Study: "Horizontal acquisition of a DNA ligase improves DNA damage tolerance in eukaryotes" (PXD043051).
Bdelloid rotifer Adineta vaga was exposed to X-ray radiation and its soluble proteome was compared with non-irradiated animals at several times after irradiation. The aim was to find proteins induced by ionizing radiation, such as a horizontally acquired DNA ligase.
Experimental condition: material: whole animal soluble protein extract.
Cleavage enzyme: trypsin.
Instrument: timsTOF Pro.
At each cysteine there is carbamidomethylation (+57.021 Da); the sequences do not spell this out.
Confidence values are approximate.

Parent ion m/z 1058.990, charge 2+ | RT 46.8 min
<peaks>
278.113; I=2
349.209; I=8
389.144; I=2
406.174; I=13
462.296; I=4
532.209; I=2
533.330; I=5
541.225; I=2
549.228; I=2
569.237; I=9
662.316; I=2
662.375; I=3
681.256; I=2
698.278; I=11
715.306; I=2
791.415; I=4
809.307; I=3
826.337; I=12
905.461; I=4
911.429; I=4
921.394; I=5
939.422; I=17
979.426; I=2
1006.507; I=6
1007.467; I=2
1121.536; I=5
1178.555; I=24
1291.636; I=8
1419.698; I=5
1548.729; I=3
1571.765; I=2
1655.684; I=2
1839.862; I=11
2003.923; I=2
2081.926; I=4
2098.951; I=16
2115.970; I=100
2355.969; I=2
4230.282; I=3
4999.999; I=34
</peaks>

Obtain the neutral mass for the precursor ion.
By the relation M = (m/z − 1.00728) × 2, M is 2115.965 Da.

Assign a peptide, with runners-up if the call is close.
NYQYEQLGDTNEEALTTK - 0.99

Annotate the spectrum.
y11 = 1178.555 | b7 = 939.422 | b3 = 406.174 | b6 = 826.337 | b5 = 698.278 | y16 = 1839.862 | b4 = 569.237 | y3 = 349.209 | y12 = 1291.636 | y9 = 1006.507 | y5 = 533.330 | y13 = 1419.698 | y10 = 1121.536 | y16-H2O²⁺ = 911.429 | y8 = 905.461 | y4 = 462.296 | y7 = 791.415 | y14 = 1548.729 | b6-NH3 = 809.307 | y6 = 662.375 | b5-NH3 = 681.256 | internal QYEQ = 549.228 | b8-NH3 = 979.426 | b2 = 278.113 | b3-NH3 = 389.144 | b14 = 1655.684

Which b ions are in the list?
b2, b3, b4, b5, b6, b7 and b14.

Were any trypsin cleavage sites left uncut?
None were missed.

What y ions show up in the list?
y3, y4, y5, y6, y7, y8, y9, y10, y11, y12, y13, y14 and y16.